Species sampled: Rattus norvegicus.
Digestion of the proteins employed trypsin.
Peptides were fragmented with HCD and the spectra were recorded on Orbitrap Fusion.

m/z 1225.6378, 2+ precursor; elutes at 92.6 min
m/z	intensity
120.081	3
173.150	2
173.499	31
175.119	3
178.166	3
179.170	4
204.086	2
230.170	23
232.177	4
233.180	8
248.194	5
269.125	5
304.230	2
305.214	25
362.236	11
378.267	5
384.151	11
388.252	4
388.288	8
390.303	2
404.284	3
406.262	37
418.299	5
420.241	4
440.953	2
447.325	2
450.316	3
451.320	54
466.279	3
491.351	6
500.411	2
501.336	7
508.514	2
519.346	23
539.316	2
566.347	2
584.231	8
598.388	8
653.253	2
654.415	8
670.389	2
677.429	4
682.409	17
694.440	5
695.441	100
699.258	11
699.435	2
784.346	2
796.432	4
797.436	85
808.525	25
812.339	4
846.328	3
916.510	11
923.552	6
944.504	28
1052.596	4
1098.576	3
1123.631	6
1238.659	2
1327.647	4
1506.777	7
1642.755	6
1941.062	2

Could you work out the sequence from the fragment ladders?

The precursor appears at m/z 1225.6378 with charge 2+; its neutral mass is 2449.261 Da.

The y-ion series, read from the C-terminus, with a start of 19.018 (water plus a proton):
y1 451.320: +432.302 = K(+304.21)
y2 598.388: +147.068 = F
y3 695.441: +97.053 = P
y4 808.525: +113.084 = L/I
y5 923.552: +115.027 = D
y6 1052.596: +129.044 = E
y7 1123.631: +71.035 = A
y8 1238.659: +115.028 = D
y? 1506.777: +268.118 = maybe H + M; order not shown
Subtract the last y ion from the whole peptide (MH+): 943.49 = an open gap

Start at 1.007 (a proton) and follow the b series from the N-terminus:
b1 406.262: +405.255 = T with the terminal +304.21
b2 519.346: +113.084 = L/I
b3 682.409: +163.063 = Y
b4 797.436: +115.027 = D
b5 944.504: +147.068 = F
b7 1098.576: +154.072 = maybe G + P; order not shown
b9 1327.647: +229.071 = maybe D + N; order not shown
b? 1642.755: +315.108 = maybe E + W; order not shown

Joining the ladders at b 1098.576 and y 1238.659: 114.04 = N

The steps fix [TMTpro]-TLYDF[154.072]NDAEDLPFK[TMTpro], where a mass stands for residues that they leave open. Any L could be I.

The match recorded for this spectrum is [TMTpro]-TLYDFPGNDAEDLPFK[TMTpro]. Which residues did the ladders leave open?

154.072 = PG (calculated 154.074)
Its calculated mass is 2449.266 Da, and the precursor gives 2449.261.

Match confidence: 0.99
Peak identities: [(120.081, "imm. F"), (269.125, "PGN internal"), (305.214, "tag ion"), (378.267, "a1"), (384.151, "PGND internal"), (406.262, "b1"), (451.320, "y1"), (491.351, "a2"), (501.336, "b2-H2O"), (519.346, "b2"), (584.231, "PGNDAE internal"), (598.388, "y2"), (654.415, "a3"), (677.429, "y3-H2O"), (682.409, "b3"), (695.441, "y3"), (797.436, "b4"), (808.525, "y4"), (916.510, "a5"), (923.552, "y5"), (944.504, "b5"), (1052.596, "y6"), (1098.576, "b7"), (1123.631, "y7"), (1238.659, "y8"), (1327.647, "b9"), (1506.777, "y11"), (1642.755, "b12")]